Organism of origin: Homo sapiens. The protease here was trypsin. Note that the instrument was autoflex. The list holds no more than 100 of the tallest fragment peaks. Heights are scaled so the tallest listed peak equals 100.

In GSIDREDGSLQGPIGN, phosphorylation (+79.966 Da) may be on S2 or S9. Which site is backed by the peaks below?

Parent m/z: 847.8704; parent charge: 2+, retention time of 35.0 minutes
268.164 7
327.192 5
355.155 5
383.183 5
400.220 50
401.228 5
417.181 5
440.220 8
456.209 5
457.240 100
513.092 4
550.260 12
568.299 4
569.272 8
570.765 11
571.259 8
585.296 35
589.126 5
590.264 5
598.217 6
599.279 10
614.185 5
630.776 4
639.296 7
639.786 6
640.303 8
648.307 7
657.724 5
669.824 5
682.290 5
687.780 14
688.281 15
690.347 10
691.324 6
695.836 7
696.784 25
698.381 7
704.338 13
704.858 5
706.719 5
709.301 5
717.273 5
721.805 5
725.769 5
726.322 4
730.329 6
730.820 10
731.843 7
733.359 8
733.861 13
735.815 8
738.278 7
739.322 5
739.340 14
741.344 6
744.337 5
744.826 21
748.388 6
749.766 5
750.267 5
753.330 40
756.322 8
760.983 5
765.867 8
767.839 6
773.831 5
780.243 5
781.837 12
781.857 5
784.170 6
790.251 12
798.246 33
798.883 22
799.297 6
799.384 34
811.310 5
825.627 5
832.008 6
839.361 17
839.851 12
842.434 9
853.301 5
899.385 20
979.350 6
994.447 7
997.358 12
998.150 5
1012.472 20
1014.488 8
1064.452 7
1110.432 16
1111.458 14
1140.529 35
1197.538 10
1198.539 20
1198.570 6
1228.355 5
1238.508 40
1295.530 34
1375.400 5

The modification is on S2: GS[Phospho]IDREDGSLQGPIGN. Take b6 at 738.278, y9 at 842.434 and b7 at 853.301: this evidence fits S2 and not S9.

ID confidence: very high
Peaks accounted for: 457.240 -> y5; 400.220 -> y4; 1238.508 -> b11; 753.330 -> b14^2+; 1140.529 -> b11-H3PO4; 585.296 -> y6; 799.384 -> precursor-H3PO4^2+ 13C; 1295.530 -> b12; 696.784 -> b13^2+; 798.883 -> precursor-H3PO4^2+; 744.826 -> b14-NH3^2+; 899.385 -> b9-H3PO4; 1012.472 -> b10-H3PO4; 839.361 -> precursor-NH3^2+; 1110.432 -> b10; 688.281 -> b13-NH3^2+; 687.780 -> b13-H2O^2+; 704.338 -> b14-H3PO4^2+; 781.837 -> b15^2+; 997.358 -> b9; 570.765 -> b11-H3PO4^2+; 599.279 -> b12-H3PO4^2+; 1197.538 -> b12-H3PO4; 842.434 -> y9; 440.220 -> y5-NH3; 640.303 -> b6-H3PO4; 738.278 -> b6; 698.381 -> y7; 268.164 -> int. GPI; 979.350 -> b9-H2O; 853.301 -> b7; 744.337 -> b14-H2O^2+; 355.155 -> b4-H3PO4